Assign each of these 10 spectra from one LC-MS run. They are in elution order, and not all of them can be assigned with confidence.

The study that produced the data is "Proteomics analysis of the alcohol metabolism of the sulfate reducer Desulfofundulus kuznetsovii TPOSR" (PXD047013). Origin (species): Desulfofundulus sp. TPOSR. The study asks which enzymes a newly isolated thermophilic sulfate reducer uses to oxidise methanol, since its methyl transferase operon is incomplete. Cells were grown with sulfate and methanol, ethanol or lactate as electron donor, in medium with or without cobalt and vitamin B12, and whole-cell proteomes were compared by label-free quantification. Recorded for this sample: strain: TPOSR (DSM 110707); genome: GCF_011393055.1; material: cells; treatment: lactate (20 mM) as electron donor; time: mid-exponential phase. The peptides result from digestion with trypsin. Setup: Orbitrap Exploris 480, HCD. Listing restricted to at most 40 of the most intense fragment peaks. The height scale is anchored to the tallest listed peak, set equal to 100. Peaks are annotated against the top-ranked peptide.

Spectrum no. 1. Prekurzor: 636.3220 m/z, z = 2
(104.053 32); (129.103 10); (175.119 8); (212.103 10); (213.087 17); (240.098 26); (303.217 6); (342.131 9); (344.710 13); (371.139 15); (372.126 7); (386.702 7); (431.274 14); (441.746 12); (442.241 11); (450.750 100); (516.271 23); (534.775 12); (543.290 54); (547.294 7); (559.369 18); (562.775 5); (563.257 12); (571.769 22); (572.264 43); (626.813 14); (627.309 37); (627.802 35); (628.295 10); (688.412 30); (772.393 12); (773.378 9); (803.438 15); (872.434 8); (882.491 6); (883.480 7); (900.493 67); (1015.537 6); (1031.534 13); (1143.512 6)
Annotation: y1+ = 175.119 | y9-NH3++ = 534.775 | y9++ = 543.290 | y4+ = 547.294 | parent-H2O++ = 627.309 | parent-NH3++ = 627.802 | y7-NH3+ = 872.434
Suggested sequence: GEPVVQDERSR
Confidence: probable, 90%
Modifications: none
Formula: C51H86N18O20
Theoretical neutral mass: 1270.6266 Da
Bonds covered: 3 of 10

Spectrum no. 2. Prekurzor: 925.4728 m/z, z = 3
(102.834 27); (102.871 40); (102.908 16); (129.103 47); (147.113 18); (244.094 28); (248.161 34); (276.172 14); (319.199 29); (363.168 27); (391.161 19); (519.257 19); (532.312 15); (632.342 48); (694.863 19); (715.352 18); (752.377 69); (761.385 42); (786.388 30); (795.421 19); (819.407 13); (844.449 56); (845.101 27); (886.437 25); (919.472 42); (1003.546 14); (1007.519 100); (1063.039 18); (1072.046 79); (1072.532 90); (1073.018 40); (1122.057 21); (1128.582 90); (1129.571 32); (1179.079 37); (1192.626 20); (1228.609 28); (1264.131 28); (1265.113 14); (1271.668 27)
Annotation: y1-H2O+ = 129.103 | y1+ = 147.113 | b3+ = 244.094 | y2+ = 248.161 | internal FK = 276.172 | y3+ = 319.199 | a4+ = 363.168 | b4+ = 391.161 | b5+ = 519.257 | y5+ = 532.312 | b6+ = 632.342 | y13++ = 694.863 | y14++ = 752.377 | b7+ = 761.385 | y23+++ = 844.449 | b16++ = 886.437 | parent-H2O+++ = 919.472 | y10+ = 1003.546 | y19++ = 1007.519 | y20-H2O++ = 1063.039 | y20++ = 1072.046 | b21++ = 1122.057 | y21++ = 1128.582 | b22++ = 1179.079 | y22++ = 1192.626 | b23++ = 1228.609 | b24++ = 1264.131 | b12+ = 1271.668
Suggested sequence: AGDFKIEPVKADDRNDATEAVNVATK
Confidence: secure, 99%
Modifications: none
Formula: C118H192N34O43
Theoretical neutral mass: 2773.3883 Da
Bonds covered: 13 of 25
Protein match: Amino acid/amide ABC transporter substrate-binding protein, HAAT family (SAMN02745219_00937, A0A1M6DJ32)
Residues: 74-99

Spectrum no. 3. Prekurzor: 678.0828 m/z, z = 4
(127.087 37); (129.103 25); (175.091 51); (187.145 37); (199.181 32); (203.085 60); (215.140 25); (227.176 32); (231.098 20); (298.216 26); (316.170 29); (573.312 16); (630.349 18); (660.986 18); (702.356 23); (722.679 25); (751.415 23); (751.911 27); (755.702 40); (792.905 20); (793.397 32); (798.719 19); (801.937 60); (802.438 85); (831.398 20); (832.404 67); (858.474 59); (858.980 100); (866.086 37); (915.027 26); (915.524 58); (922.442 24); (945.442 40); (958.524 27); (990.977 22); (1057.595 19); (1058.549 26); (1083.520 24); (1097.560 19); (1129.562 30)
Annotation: a2+ = 187.145 | b2+ = 215.140 | y15+++ = 660.986 | y17+++ = 722.679 | y18+++ = 755.702 | y12++ = 792.905 | y19+++ = 798.719 | y20+++ = 832.404 | y21+++ = 866.086 | y14++ = 922.442 | y15++ = 990.977 | y17++ = 1083.520
Suggested sequence: ITTEVGQHQMWAAHYYTYTRPR
Confidence: probable, 90%
Modifications: none
Formula: C122H177N35O34S
Theoretical neutral mass: 2708.2918 Da
Bonds covered: 8 of 21
Another precursor seems to contribute: LLALNEEAAAGGAR (2+, m/z 678.37): b2+ = 227.176 | b3+ = 298.216 | y7+ = 573.312 | y8+ = 702.356 | y9+ = 831.398 | y10+ = 945.442

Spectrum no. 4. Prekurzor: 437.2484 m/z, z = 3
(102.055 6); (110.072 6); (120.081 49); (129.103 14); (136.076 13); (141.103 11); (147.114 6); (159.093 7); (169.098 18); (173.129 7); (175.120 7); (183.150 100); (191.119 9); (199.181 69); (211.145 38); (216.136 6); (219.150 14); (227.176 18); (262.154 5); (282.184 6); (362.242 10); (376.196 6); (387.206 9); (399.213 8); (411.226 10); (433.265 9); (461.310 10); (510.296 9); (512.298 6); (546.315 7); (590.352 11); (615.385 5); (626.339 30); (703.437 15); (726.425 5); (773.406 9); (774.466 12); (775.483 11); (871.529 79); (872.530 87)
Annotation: imm E = 102.055 | imm H = 110.072 | imm F = 120.081 | y1+ = 175.120 | a2+ = 191.119 | y7++ = 433.265 | y9++ = 546.315 | y5+ = 615.385
Suggested sequence: FAPEHLELVVR
Confidence: probable, 90%
Modifications: none
Formula: C61H96N16O16
Theoretical neutral mass: 1308.7190 Da
Bonds covered: 4 of 10
Protein match: Histidinol dehydrogenase (hisD, A0A1M6IUS5)
Residues: 321-331
Another precursor seems to contribute: ILPIPAIEVSKK (3+, m/z 436.62): y1+ = 147.114 | b2+ = 227.176 | y3+ = 362.242 | y4+ = 461.310 | y5+ = 590.352 | y6+ = 703.437 | y8+ = 871.529

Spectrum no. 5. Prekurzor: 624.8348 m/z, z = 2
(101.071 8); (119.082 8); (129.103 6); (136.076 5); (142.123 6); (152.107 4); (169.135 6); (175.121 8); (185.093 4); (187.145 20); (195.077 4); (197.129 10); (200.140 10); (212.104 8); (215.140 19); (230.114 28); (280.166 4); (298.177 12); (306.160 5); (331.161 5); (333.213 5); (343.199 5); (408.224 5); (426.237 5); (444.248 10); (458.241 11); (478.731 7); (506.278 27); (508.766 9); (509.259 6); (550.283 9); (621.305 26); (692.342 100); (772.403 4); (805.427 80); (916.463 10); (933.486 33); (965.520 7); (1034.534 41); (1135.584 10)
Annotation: imm Q = 101.071 | y1+ = 175.121 | a2+ = 187.145 | b2-H2O+ = 197.129 | internal TQ-H2O = 212.104 | b2+ = 215.140 | internal TQ = 230.114 | b3-H2O+ = 298.177 | y2+ = 306.160 | internal TTQ = 331.161 | internal TQI = 343.199 | b4-H2O+ = 426.237 | b4+ = 444.248 | y8-H2O++ = 458.241 | y4+ = 506.278 | y9-H2O++ = 508.766 | y9-NH3++ = 509.259 | y5+ = 621.305 | y6+ = 692.342 | y7+ = 805.427 | y8-NH3+ = 916.463 | y8+ = 933.486 | y9+ = 1034.534 | y10+ = 1135.584
Suggested sequence: LTTQIADSIMR
Confidence: secure, 99%
Modifications: none
Formula: C52H93N15O18S
Theoretical neutral mass: 1247.6544 Da
Bonds covered: 9 of 10

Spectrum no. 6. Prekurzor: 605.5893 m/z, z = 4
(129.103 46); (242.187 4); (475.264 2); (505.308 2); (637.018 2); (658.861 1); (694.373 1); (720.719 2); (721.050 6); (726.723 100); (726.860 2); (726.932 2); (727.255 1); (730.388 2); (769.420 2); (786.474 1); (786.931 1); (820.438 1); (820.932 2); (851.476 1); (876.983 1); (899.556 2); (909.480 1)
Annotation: b2+ = 242.187 | y4+ = 475.264 | y16+++ = 637.018 | y11++ = 658.861 | y18+++ = 694.373 | y19+++ = 726.723 | y20+++ = 769.420 | y14++ = 820.438 | y15++ = 876.983
Suggested sequence: LKPGDRLPPERELAQLMNVSR
Confidence: probable, 90%
Modifications: none
Formula: C104H179N33O31S
Theoretical neutral mass: 2418.3165 Da
Bonds covered: 8 of 20
Protein match: GntR family transcriptional regulator, transcriptional repressor for pyruvate dehydrogenase complex (SAMN02745219_00778, A0A1M6CW18)
Residues: 29-49

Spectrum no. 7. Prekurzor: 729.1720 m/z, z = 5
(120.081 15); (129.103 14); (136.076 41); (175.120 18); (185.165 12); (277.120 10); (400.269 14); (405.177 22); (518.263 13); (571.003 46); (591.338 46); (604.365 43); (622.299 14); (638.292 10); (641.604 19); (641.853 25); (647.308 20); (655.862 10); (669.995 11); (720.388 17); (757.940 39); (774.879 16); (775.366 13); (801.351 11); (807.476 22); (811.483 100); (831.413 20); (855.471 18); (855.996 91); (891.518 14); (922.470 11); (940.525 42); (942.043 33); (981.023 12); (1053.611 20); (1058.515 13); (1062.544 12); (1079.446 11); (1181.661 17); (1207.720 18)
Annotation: imm F = 120.081 | imm Y = 136.076 | y1+ = 175.120 | y11++ = 604.365 | b7+ = 638.292 | b8+ = 801.351 | b10+ = 1079.446 | y11+ = 1207.720
Suggested sequence: DHAGVGTYYDPYDAHRIFDQIPEGALNIKPIR
Confidence: uncertain, 60%
Next best: something else, uncertain, 40%

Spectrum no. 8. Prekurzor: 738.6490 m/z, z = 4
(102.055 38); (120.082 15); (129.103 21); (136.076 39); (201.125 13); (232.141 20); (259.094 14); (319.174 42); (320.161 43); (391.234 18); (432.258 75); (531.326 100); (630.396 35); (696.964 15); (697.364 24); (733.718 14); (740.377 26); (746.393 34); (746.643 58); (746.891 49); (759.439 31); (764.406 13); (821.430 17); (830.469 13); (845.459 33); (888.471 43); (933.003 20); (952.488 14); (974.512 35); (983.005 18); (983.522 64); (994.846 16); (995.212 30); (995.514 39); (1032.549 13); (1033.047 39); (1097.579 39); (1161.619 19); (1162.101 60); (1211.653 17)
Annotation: imm E = 102.055 | imm F = 120.082 | a2+ = 129.103 | imm Y = 136.076 | internal TV = 201.125 | y2+ = 232.141 | internal EE = 259.094 | y3+ = 319.174 | b3+ = 320.161 | y4+ = 432.258 | y5+ = 531.326 | y6+ = 630.396 | y7+ = 759.439 | b18-NH3++ = 974.512 | b19++ = 1032.549
Suggested sequence: VGYVPQKATSFDVRFPATVEEVVLSGR
Confidence: probable, 90%
Modifications: none
Formula: C134H211N35O40
Theoretical neutral mass: 2950.5553 Da
Bonds covered: 8 of 26
Protein match: Zinc transport system ATP-binding protein (SAMN02745219_02044, A0A1M6HM02)
Residues: 77-103

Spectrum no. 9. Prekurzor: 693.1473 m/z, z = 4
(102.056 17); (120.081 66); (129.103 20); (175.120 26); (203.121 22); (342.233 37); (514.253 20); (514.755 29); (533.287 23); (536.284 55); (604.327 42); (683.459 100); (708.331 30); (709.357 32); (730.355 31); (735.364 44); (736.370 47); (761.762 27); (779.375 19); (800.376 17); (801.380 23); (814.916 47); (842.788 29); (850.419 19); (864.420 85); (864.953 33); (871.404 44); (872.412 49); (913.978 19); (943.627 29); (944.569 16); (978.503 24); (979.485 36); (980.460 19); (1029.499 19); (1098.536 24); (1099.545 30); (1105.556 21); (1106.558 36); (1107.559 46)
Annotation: imm E = 102.056 | imm F = 120.081 | y1+ = 175.120 | y6++ = 342.233 | b9-NH3++ = 514.253 | y6+ = 683.459 | b12++ = 709.357 | b14++ = 814.916 | b16++ = 913.978 | y8+ = 943.627 | b17-H2O++ = 978.503
Suggested sequence: TPAEFNEVRLPYPNVVFIPLGKLR
Confidence: uncertain, 60%
Next best: something else, uncertain, 40%
Another precursor seems to contribute: AGNKGWDAAVGAIEMANLMR (3+, m/z 692.35): y4+ = 533.287 | y5+ = 604.327 | y6+ = 735.364 | b8+ = 800.376 | b12+ = 1098.536 | y10+ = 1105.556

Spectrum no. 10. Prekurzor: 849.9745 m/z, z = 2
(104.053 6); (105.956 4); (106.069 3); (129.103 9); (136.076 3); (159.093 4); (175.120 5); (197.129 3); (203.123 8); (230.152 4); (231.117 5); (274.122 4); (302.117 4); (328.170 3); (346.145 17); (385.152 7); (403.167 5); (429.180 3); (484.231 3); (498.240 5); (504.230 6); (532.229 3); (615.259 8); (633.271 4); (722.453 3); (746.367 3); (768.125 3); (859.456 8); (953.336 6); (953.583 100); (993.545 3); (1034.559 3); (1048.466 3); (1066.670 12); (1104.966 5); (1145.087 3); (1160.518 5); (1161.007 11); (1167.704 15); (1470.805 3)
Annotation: imm M = 104.053 | imm W = 159.093 | y1+ = 175.120 | a2+ = 203.123 | b2+ = 231.117 | internal DW-CO = 274.122 | internal DW = 302.117 | b3+ = 346.145 | internal DWT-H2O = 385.152 | internal DWT = 403.167 | a4+ = 504.230 | b4+ = 532.229 | b5-H2O+ = 615.259 | b5+ = 633.271 | b6+ = 746.367 | y9+ = 953.583 | y10+ = 1066.670 | y11+ = 1167.704
Suggested sequence: MVDWTIPGEVLILGR
Confidence: probable, 90%
Modifications: none
Formula: C78H127N19O21S
Theoretical neutral mass: 1697.9175 Da
Bonds covered: 6 of 14